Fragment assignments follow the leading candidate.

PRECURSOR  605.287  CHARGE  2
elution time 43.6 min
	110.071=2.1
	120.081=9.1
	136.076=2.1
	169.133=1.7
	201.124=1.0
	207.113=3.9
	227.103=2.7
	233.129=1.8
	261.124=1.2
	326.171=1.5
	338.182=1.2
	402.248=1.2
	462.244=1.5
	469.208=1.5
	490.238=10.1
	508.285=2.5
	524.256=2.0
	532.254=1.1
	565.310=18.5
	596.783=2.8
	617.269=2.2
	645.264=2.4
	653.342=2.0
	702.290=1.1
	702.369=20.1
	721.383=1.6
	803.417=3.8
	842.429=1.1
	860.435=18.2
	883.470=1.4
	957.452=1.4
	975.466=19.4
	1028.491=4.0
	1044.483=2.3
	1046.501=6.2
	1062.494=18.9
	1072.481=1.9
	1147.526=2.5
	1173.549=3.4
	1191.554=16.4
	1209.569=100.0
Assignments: 338.182 (y2); 508.285 (y4); 565.310 (y5); 702.369 (y6); 803.417 (y7); 860.435 (y8); 975.466 (y9); 1062.494 (y10); 645.264 (b6); 702.290 (b7); 1028.491 (b10); 842.429 (y8-H2O); 957.452 (y9-H2O); 1044.483 (y10-H2O); 207.113 (a2); 617.269 (a6); 1209.569 (p); 110.071 (immonium H); 120.081 (immonium F); 136.076 (immonium Y)
Matches:
  FSDGTHGGLRY (confident)
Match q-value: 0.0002 | Source protein: Epiplakin (EPPK1, P58107) | Protein positions: 438-448 | Species: Homo sapiens | Neutral mass: 1208.559 Da

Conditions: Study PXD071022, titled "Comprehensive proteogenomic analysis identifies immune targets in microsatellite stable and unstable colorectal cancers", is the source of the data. Material from Homo sapiens was analysed. The sample: material: primary tumor tissue (large intestine); clinical group: mucinous adenocarcinoma; extract: HLA class I peptides (W6/32 immunoprecipitation). No enzymatic digestion preceded the measurement of these peptides. Instrument for these spectra: Orbitrap Ascend.